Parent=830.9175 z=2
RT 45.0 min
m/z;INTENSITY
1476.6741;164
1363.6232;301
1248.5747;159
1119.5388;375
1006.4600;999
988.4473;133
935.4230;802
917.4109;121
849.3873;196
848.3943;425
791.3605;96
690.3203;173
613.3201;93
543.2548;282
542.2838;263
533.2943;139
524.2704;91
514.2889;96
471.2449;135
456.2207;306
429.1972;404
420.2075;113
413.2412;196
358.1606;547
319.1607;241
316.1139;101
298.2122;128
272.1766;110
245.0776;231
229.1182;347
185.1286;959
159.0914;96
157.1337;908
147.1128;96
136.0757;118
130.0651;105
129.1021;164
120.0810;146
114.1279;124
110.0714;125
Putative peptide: AILDELASGTFSHGDK (99%)
Chemical formula: C72H113N19O26
Calculated monoisotopic mass: 1659.8104 Da
Precursor error: +6.0 ppm
Matched intensity: 89%
Bonds covered: 13 of 15
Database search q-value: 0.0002
Residues the ladder does not order: A1-I2, G14-D15
Ions assigned:
mz,ion
110.0714,H immonium
120.0810,F immonium
129.1021,y1-H2O
147.1128,y1
157.1337,a2
185.1286,b2
229.1182,int(LD)
245.0776,int(DE)
298.2122,b3
319.1607,y3
358.1606,int(LDE)
413.2412,b4
429.1972,int(DELA)
456.2207,y4
471.2449,int(ILDE)
514.2889,a5
524.2704,b5-H2O
542.2838,b5
543.2548,y5
690.3203,y6
791.3605,y7
848.3943,y8
917.4109,y9-H2O
935.4230,y9
988.4473,y10-H2O
1006.4600,y10
1119.5388,y11
1248.5747,y12
1363.6232,y13
1476.6741,y14

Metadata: The peptides result from digestion with trypsin. Spectra from Q Exactive, fragmentation method HCD.